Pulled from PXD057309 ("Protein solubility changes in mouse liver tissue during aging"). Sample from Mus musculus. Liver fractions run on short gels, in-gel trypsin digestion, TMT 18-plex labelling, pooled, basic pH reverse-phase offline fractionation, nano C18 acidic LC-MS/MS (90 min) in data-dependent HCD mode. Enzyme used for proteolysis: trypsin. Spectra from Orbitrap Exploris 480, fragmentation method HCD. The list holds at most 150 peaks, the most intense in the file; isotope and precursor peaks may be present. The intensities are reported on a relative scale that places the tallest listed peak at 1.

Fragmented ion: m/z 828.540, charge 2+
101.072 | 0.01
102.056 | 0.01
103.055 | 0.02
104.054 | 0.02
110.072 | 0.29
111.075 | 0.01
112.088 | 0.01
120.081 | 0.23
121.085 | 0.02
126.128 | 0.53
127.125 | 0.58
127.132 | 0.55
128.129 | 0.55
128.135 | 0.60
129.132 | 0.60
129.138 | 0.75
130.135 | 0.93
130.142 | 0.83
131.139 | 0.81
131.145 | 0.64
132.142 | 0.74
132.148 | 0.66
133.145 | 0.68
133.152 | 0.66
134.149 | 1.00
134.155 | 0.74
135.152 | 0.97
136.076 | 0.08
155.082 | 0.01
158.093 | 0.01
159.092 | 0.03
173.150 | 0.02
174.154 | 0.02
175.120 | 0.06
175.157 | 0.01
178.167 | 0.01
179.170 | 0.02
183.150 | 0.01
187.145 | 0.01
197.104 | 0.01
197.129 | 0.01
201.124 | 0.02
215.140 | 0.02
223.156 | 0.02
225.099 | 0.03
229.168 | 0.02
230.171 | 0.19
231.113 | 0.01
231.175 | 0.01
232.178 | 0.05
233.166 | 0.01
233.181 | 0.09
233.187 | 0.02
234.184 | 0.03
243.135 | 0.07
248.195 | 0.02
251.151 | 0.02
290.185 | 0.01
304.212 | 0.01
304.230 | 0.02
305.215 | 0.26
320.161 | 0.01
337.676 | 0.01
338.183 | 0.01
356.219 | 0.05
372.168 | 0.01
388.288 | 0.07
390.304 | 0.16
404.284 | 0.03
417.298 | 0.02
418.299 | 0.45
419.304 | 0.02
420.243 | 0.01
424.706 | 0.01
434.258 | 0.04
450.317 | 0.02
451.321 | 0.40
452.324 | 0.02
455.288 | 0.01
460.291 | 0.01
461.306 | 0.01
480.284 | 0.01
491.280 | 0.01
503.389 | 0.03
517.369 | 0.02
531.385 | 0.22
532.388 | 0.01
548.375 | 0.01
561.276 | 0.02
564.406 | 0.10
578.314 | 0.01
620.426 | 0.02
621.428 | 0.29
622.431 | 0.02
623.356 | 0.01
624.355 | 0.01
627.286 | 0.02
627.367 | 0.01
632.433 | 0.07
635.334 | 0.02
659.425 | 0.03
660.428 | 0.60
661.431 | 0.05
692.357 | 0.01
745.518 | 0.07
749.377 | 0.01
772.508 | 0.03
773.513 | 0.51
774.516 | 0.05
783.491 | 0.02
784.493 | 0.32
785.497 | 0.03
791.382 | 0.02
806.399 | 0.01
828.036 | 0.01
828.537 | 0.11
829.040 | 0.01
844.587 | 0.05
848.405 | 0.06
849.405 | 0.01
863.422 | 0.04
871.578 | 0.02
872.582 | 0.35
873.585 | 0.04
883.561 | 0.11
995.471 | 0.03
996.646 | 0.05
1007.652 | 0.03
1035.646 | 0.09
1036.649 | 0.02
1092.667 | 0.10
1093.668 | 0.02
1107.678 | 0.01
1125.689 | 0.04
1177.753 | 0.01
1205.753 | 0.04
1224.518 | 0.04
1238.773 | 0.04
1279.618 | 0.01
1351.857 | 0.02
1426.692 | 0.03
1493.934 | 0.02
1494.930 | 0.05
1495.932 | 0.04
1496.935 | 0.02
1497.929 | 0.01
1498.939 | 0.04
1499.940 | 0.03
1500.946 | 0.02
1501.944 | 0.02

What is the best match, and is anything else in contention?
(+304.21)-LLELVYGIK(+304.21)
Probability correct: 0.99

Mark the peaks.
imm E: 102.056
reporter ion: 126.128
reporter ion: 127.125
reporter ion: 127.132
reporter ion: 128.129
reporter ion: 128.135
reporter ion: 129.132
reporter ion: 129.138
reporter ion: 130.135
reporter ion: 130.142
reporter ion: 131.139
reporter ion: 131.145
reporter ion: 132.142
reporter ion: 132.148
reporter ion: 133.145
reporter ion: 133.152
reporter ion: 134.149
reporter ion: 134.155
reporter ion: 135.152
imm Y: 136.076
internal-LE-CO: 215.140
internal-LE: 243.135
intact tag: 305.215
internal-VYG: 320.161
internal-LEL: 356.219
a1: 390.304
b1: 418.299
b1 iso1: 419.304
y1: 451.321
y1 iso1: 452.324
internal-LELV: 455.288
a2: 503.389
b2: 531.385
b2 iso1: 532.388
y2: 564.406
y3: 621.428
y3 iso1: 622.431
a3: 632.433
b3: 660.428
b3 iso1: 661.431
a4: 745.518
b4: 773.513
b4 iso1: 774.516
y4: 784.493
y4 iso1: 785.497
p²⁺: 828.537
p²⁺ iso1: 829.040
a5: 844.587
b5: 872.582
b5 iso1: 873.585
y5: 883.561
y6: 996.646
a6: 1007.652
b6: 1035.646
b6 iso1: 1036.649
b7: 1092.667
b7 iso1: 1093.668
y7-H2O: 1107.678
y7: 1125.689
a8: 1177.753
b8: 1205.753
y8: 1238.773

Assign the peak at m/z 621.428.
The ion observed at m/z 621.428 is y3. It represents the last 3 residues (GIK), charge 1+.

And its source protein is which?
Immunity-related GTPase family M protein 1 (Irgm1, Q60766), residues 58 to 66; the same sequence is also encoded elsewhere (other genes: 1).

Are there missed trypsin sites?
None.